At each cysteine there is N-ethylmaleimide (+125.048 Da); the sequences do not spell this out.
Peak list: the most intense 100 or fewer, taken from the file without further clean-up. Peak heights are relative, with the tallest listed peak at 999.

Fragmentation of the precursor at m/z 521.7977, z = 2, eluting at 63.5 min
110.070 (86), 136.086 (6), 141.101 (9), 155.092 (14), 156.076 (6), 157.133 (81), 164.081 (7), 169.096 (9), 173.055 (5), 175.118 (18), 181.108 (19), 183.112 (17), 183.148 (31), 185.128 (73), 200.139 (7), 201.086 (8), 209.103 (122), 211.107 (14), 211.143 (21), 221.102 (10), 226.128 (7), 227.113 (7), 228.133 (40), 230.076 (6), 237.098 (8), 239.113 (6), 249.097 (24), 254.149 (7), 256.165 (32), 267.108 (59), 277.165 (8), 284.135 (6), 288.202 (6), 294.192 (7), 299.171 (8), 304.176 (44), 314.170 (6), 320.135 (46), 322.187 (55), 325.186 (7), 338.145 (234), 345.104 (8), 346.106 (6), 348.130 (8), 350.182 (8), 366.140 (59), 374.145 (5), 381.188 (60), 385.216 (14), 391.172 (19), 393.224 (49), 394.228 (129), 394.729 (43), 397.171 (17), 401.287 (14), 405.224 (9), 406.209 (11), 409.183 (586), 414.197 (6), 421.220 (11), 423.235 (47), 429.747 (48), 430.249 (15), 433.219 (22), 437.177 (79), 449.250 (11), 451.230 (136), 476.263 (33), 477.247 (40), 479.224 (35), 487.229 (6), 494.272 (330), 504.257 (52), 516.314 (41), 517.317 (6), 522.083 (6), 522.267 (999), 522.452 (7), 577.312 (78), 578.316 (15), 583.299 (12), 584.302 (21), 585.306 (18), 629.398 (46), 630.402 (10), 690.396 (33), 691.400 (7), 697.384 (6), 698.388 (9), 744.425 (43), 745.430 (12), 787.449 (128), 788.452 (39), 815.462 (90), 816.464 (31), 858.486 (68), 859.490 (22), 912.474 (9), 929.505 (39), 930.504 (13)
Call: LNADIDLLR (probable, 90%)
Formula: C45H79N13O15
Calculated mass: 1041.5819 Da
Intensity explained: 10%
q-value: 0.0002
Precursor neutral mass: 1041.581 Da
Stretches of unproven order: none
Fragment annotation:
815.462 y7
629.398 y5
744.425 y6
516.314 y4
228.133 b2
929.505 y8
816.464 y7 iso1
175.118 y1
397.171 b4-NH3
401.287 y3
211.107 b2-NH3
930.504 y8 iso1
745.430 y6 iso1
630.402 y5 iso1
912.474 y8-NH3
299.171 b3
200.139 a2
414.197 b4
288.202 y2
517.317 y4 iso1

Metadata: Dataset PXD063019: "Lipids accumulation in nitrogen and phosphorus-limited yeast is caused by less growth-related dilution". The study's record names Yarrowia lipolytica and Rhodotorula toruloides. Conditions of this sample: strain: IFO0880; material: cells; method: label-free data-dependent acquisition, Orbitrap Fusion Lumos. Proteins were cut into peptides with trypsin. Fragmentation mode: HCD.